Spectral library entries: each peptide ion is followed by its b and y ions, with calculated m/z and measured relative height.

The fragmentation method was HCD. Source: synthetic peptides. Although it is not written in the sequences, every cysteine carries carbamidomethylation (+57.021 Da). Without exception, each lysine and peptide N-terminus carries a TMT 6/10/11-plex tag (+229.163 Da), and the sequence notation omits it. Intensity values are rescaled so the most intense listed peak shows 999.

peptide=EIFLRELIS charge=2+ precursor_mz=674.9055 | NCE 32
#1 622.384	999 <b8^2>
#2 565.842	569 <b7^2>
#3 990.598	260 <y8>
#4 509.300	240 <b6^2>
#5 619.365	190 <b3>
#6 359.213	180 <b1>
#7 732.449	180 <b4>
#8 444.779	160 <b5^2>
#9 877.514	150 <y7>
#10 472.297	130 <b2>
#11 219.134	70 <y2>
#12 1130.677	70 <b7>
#13 617.362	50 <y5>
#14 730.446	50 <y6>
#15 495.803	40 <y8^2>
#16 1017.593	20 <b6>

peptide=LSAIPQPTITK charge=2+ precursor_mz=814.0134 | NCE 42
#1 501.323	999 <b3>
#2 430.286	619 <b2>
#3 788.508	460 <y5>
#4 614.407	390 <b4>
#5 477.323	280 <y2>
#6 343.254	230 <b1>
#7 376.276	220 <y1>
#8 1013.619	180 <y7>
#9 590.407	110 <y3>
#10 691.455	50 <y4>
#11 839.519	40 <b6>
#12 916.567	20 <y6>

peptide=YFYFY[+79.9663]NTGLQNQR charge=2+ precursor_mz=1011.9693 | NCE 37
#1 393.234	999 <b1>
#2 540.302	639 <b2>
#3 703.365	480 <b3>
#4 175.119	370 <y1>
#5 850.434	290 <b4>
#6 715.385	190 <y6>
#7 417.220	140 <y3>
#8 930.475	140 <y8>
#9 1093.463	140 <b5>
#10 303.178	130 <y2>
#11 545.279	120 <y4>
#12 1320.573	110 <y10>
#13 1483.637	110 <y11>
#14 816.432	100 <y7>
#15 1630.705	100 <y12>
#16 1173.505	90 <y9>
#17 1207.506	90 <b6>
#18 658.363	80 <y5>
#19 1365.575	60 <b8>
#20 1478.660	30 <b9>

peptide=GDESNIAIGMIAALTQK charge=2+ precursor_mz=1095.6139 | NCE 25
#1 1029.541	999 <b8>
#2 1161.686	829 <y9>
#3 845.420	699 <b6>
#4 605.382	569 <y3>
#5 916.457	569 <b7>
#6 402.219	440 <b2>
#7 860.540	420 <y6>
#8 789.503	410 <y5>
#9 376.276	380 <y1>
#10 973.624	330 <y7>
#11 1345.807	330 <y11>
#12 531.261	310 <b3>
#13 732.336	290 <b5>
#14 1217.603	260 <b10>
#15 1330.687	230 <b11>
#16 1274.770	200 <y10>
#17 504.334	180 <y2>
#18 718.466	180 <y4>

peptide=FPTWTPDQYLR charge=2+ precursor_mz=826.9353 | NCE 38
#1 377.239	999 <b1>
#2 579.325	839 <y4>
#3 1276.632	440 <y10>
#4 175.119	380 <y1>
#5 862.466	210 <b5>
#6 791.405	200 <y6>
#7 575.339	120 <b3>
#8 761.418	110 <b4>
#9 1074.546	100 <b7>
#10 892.452	70 <y7>
#11 1078.532	70 <y8>
#12 288.203	60 <y2>
#13 451.266	60 <y3>
#14 1179.579	60 <y9>
#15 474.291	50 <b2>
#16 1202.604	30 <b8>
#17 590.293	20 <y9^2>
#18 1365.668	10 <b9>

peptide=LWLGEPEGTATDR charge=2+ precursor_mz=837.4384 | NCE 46
#1 343.254	999 <b1>
#2 175.119	879 <y1>
#3 529.334	420 <b2>
#4 846.395	220 <y8>
#5 620.300	210 <y6>
#6 699.439	200 <b4>
#7 828.482	170 <b5>
#8 642.418	160 <b3>
#9 290.146	80 <y2>
#10 462.231	80 <y4>
#11 1032.459	60 <y10>
#12 391.194	50 <y3>
#13 563.278	30 <y5>
#14 1145.543	30 <y11>
#15 749.342	20 <y7>
#16 1331.623	20 <y12>

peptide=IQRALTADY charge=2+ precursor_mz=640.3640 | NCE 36
#1 549.827	999 <b8^2>
#2 182.081	150 <y1>
#3 492.314	140 <b7^2>
#4 297.108	130 <y2>
#5 456.795	120 <b6^2>
#6 343.254	90 <b1>
#7 937.474	90 <y8>
#8 471.313	70 <b2>
#9 406.271	50 <b5^2>
#10 349.729	40 <b4^2>
#11 627.414	30 <b3>
#12 983.620	30 <b7>
#13 1098.647	30 <b8>
#14 809.415	20 <y7>
#15 912.583	20 <b6>

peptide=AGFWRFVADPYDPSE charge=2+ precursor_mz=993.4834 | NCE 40
#1 640.343	999 <b9^2>
#2 332.145	220 <y3>
#3 235.092	200 <y2>
#4 505.297	200 <b3>
#5 1279.678	160 <b9>
#6 301.207	110 <b1>
#7 582.829	90 <b8^2>
#8 691.377	90 <b4>
#9 358.229	80 <b2>
#10 547.311	70 <b7^2>
#11 827.914	70 <b12^2>
#12 447.172	40 <y4>
#13 148.060	30 <y1>
#14 688.869	30 <b10^2>
#15 847.478	30 <b5>
#16 770.401	20 <b11^2>
#17 1164.652	20 <b8>
#18 1093.615	10 <b7>

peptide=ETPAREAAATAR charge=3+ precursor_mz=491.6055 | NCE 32
#1 614.330	999 <b10^2>
#2 175.119	969 <y1>
#3 649.849	959 <b11^2>
#4 689.358	669 <y7>
#5 557.802	659 <y11^2>
#6 460.260	639 <b2>
#7 563.806	559 <b9^2>
#8 560.315	539 <y6>
#9 489.278	519 <y5>
#10 628.350	440 <b4>
#11 418.241	330 <y4>
#12 392.729	300 <b5^2>
#13 507.278	250 <y10^2>
#14 528.288	200 <b8^2>
#15 359.213	180 <b1>
#16 347.204	140 <y3>
#17 457.251	140 <b6^2>
#18 492.769	110 <b7^2>
#19 246.156	50 <y2>

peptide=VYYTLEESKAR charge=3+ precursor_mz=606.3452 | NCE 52
#1 329.239	999 <b1>
#2 175.119	739 <y1>
#3 492.302	579 <b2>
#4 655.365	200 <b3>
#5 246.156	110 <y2>
#6 756.413	100 <b4>
#7 345.727	40 <y4^2>
#8 690.446	40 <y4>
#9 819.489	30 <y5>
#10 410.248	20 <y5^2>
#11 663.367	20 <y9^2>
#12 869.497	20 <b5>
#13 948.531	20 <y6>
#14 998.540	20 <b6>
#15 1061.615	20 <y7>
#16 1162.663	20 <y8>
#17 302.211	10 <y3^2>
#18 603.414	10 <y3>

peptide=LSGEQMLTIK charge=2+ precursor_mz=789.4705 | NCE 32
#1 376.276	999 <y1>
#2 343.254	709 <b1>
#3 1235.687	609 <y9>
#4 590.407	559 <y3>
#5 875.449	519 <b6>
#6 616.350	460 <b4>
#7 988.534	440 <b7>
#8 1089.581	420 <b8>
#9 744.409	410 <b5>
#10 489.360	390 <y2>
#11 703.492	360 <y4>
#12 430.286	280 <b2>
#13 1202.665	260 <b9>
#14 962.591	240 <y6>
#15 834.532	220 <y5>
#16 1148.655	210 <y8>
#17 487.308	90 <b3>
#18 1091.633	50 <y7>